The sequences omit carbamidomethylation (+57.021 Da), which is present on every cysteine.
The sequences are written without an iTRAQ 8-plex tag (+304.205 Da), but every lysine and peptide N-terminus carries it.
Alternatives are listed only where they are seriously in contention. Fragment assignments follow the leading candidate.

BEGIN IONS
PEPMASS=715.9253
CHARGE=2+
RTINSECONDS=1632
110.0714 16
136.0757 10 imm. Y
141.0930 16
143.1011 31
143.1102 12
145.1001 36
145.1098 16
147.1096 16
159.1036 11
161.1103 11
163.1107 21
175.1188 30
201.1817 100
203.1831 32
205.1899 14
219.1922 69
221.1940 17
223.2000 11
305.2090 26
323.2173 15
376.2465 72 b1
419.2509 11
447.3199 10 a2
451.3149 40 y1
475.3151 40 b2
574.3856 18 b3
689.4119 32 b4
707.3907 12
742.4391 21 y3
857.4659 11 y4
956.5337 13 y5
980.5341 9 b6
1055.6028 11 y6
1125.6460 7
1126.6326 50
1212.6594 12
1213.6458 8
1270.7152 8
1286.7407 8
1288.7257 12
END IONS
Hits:
* AVVDYQK 0.99
PTMs: only the fixed ones
Calculated monoisotopic mass: 1429.8390 Da
Cleavages seen: 5 of 6
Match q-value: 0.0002
Protein: S-adenosylmethionine synthase (C7M84_023930, A0A3R7MHS2)
Residues: 83-89
Species: Penaeus vannamei
Order not fixed by the main ion series: Y5-Q6

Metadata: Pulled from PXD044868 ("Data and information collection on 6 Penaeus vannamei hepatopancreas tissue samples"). Sample origin: Penaeus vannamei. Recorded for this sample: material: hepatopancreas; treatment: white spot syndrome virus infection; time: 12 h post infection. The digesting enzyme was trypsin. Measured on Q Exactive HF.